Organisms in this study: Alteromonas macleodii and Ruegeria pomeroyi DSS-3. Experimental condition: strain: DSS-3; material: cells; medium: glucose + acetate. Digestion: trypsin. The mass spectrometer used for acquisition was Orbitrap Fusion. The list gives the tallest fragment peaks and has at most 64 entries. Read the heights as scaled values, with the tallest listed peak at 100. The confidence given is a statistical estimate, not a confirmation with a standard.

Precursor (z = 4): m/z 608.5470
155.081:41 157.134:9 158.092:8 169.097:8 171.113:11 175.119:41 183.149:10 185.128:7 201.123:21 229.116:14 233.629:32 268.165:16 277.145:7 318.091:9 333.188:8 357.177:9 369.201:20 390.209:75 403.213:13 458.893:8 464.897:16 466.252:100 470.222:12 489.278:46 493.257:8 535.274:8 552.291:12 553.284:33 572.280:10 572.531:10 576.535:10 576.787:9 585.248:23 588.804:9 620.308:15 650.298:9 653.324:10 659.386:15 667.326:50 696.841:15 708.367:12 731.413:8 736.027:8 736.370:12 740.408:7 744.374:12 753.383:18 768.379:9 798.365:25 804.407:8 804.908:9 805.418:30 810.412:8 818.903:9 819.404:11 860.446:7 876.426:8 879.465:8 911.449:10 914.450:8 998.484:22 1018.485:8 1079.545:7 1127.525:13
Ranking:
- GAPGLSDDVKNLHESLMNSPGHR (99%)
PTMs: none
Formula: C101H163N33O35S
Error: -5.0 ppm
Intensity explained: 46%
Bond coverage: 13 of 22
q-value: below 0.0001
From protein: PaxA, putative (SPO0227, Q5LX13)
Protein positions: 88-110
Precursor neutral mass: 2430.159 Da
Marked peaks: 158.092 = y1-NH3, 175.119 = y1, 233.629 = y4++, 268.165 = int PGL, 277.145 = y5++, 318.091 = int SDD, 369.201 = y3, 466.252 = y4, 470.222 = int PGLSD, 535.274 = y5-H2O, 553.284 = y5, 576.535 = y21++++, 576.787 = y21++++ M+1, 585.248 = int PGLSDD, 650.298 = y6-NH3, 667.326 = y6, 736.027 = y20+++, 768.379 = y21+++, 798.365 = y7, 810.412 = y14++, 911.449 = y8, 998.484 = y9, 1018.485 = y18++, 1127.525 = y10